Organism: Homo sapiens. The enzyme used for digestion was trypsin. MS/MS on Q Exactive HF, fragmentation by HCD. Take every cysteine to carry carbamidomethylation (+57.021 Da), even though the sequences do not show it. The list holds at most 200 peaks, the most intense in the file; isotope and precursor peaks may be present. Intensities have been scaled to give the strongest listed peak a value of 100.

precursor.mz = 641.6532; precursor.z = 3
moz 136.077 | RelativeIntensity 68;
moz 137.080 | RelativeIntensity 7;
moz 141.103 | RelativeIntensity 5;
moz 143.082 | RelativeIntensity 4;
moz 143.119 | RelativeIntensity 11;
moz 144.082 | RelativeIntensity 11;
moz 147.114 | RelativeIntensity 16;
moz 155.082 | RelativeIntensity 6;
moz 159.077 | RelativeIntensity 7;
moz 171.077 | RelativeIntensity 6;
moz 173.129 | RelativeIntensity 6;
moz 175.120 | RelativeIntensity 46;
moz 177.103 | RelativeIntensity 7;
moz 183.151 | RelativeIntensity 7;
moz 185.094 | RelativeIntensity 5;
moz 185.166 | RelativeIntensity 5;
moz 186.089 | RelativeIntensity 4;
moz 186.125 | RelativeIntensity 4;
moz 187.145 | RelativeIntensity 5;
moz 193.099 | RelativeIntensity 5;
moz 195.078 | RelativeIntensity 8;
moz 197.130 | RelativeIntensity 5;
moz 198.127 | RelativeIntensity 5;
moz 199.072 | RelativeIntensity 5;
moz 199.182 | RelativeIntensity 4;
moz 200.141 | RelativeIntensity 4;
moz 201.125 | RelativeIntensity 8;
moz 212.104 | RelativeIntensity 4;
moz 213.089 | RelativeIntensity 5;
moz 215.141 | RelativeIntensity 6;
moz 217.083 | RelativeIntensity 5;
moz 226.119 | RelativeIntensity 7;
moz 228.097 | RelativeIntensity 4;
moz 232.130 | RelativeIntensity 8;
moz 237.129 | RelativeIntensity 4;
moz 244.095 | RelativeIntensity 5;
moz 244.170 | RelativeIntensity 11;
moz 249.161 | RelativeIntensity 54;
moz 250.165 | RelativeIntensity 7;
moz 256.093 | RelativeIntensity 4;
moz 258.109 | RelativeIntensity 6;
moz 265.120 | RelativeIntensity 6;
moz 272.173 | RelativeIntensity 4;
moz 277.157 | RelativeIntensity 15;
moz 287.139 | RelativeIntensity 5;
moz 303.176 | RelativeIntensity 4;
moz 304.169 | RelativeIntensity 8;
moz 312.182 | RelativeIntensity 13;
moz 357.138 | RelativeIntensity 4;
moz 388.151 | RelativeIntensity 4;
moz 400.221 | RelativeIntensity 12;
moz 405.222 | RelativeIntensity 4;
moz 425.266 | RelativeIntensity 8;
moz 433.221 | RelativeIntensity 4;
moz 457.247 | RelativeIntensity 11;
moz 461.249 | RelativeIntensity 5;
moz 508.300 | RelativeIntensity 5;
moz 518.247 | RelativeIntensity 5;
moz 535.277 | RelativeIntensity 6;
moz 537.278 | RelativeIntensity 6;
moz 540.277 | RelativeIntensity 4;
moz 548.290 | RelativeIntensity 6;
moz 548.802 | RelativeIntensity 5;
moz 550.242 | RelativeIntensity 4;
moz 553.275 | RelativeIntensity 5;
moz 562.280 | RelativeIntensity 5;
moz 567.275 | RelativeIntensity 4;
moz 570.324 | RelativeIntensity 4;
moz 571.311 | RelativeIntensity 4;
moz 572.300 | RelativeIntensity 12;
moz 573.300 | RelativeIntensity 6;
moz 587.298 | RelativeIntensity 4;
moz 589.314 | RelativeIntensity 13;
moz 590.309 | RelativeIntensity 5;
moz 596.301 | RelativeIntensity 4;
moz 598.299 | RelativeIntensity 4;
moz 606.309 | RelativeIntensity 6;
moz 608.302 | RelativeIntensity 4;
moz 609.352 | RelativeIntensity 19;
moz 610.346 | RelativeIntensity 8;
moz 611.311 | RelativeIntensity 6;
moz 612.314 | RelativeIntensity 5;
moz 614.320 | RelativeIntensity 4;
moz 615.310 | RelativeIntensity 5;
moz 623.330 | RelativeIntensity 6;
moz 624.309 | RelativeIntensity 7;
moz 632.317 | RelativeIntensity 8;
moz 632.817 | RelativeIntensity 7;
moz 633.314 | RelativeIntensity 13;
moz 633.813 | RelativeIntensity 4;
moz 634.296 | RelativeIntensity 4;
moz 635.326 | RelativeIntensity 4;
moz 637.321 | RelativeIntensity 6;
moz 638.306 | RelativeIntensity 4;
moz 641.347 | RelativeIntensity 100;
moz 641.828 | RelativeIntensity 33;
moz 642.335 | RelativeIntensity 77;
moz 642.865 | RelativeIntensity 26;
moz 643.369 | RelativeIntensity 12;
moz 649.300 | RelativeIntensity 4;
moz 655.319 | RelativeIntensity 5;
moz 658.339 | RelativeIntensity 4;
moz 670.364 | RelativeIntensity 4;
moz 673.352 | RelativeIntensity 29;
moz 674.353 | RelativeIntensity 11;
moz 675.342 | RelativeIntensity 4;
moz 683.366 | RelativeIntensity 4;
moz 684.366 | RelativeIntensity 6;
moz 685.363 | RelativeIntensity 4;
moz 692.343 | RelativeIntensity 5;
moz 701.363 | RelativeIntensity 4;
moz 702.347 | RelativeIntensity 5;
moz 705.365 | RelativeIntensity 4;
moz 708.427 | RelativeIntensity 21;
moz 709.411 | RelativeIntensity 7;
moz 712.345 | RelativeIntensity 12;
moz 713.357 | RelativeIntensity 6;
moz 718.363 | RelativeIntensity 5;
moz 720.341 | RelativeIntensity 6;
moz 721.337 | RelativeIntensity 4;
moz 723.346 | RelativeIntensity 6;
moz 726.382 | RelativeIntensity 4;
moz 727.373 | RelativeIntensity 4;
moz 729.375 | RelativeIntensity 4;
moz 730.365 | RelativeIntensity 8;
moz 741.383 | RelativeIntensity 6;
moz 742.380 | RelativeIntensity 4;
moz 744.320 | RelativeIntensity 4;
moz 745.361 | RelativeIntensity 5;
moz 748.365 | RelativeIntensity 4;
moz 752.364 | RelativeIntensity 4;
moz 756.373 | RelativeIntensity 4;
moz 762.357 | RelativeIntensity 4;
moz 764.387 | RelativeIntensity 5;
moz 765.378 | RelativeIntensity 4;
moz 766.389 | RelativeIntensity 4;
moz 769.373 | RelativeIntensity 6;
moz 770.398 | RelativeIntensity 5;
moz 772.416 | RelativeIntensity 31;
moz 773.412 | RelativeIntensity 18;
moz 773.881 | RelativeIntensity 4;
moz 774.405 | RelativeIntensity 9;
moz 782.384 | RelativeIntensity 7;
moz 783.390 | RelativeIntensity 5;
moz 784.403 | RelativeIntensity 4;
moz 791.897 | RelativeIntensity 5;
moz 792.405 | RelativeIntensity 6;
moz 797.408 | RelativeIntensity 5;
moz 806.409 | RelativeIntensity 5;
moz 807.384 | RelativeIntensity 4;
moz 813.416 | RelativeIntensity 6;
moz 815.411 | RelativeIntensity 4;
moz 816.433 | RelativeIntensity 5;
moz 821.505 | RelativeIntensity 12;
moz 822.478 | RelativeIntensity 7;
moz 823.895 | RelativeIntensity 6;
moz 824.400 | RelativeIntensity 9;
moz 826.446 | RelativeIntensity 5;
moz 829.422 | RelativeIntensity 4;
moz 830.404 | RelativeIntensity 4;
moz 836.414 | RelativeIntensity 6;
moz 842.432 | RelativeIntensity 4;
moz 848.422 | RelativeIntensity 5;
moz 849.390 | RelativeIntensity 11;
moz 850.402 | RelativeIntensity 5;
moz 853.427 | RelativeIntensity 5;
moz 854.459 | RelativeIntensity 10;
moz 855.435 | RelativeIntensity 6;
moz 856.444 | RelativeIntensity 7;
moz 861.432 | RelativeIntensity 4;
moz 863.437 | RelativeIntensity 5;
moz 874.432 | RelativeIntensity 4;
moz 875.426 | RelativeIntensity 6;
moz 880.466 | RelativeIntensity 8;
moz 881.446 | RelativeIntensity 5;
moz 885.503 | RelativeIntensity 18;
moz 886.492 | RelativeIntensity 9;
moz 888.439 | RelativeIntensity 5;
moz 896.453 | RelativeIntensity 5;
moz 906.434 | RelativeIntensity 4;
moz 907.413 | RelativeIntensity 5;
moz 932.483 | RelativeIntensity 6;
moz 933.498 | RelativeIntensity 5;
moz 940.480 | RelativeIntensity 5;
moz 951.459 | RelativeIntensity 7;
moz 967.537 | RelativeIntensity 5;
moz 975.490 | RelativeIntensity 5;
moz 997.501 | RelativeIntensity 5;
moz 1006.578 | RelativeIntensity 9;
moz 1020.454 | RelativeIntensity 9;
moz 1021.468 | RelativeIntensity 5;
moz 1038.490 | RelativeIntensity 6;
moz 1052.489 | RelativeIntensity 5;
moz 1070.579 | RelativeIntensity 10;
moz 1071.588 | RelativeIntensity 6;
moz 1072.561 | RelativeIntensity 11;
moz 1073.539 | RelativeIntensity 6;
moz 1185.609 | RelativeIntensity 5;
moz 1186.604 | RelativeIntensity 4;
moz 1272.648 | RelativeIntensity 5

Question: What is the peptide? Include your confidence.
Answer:
* IYTGSESDGQIVTM(+15.99)IHR: 0.99

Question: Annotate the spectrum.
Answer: Imm-Y at 136.077, Imm-Y isotope at 137.080, y1 at 175.120, a2 at 249.161, a2 isotope at 250.165, b2 at 277.157, y2 at 312.182, internal SDGQ at 388.151, y3 at 425.266, internal IVTM(+15.99) at 461.249, y4-CH4SO at 508.300, y4 at 572.300, y4 isotope at 573.300, y5-CH4SO at 609.352, y5 at 673.352, y5 isotope at 674.353, y12-H2O^2 at 692.343, y6 at 772.416, y15-CH4SO^2 at 791.897, y15-CH4SO^2 isotope at 792.405, y7-CH4SO at 821.505, y15^2 at 823.895, y15^2 isotope at 824.400, y7 at 885.503, y9 at 1070.579, y9 isotope at 1071.588, y10 at 1185.609, y10 isotope at 1186.604, y11 at 1272.648

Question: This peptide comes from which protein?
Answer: FRAS1-related extracellular matrix protein 2 (FREM2, Q5SZK8), residues 2136 to 2152.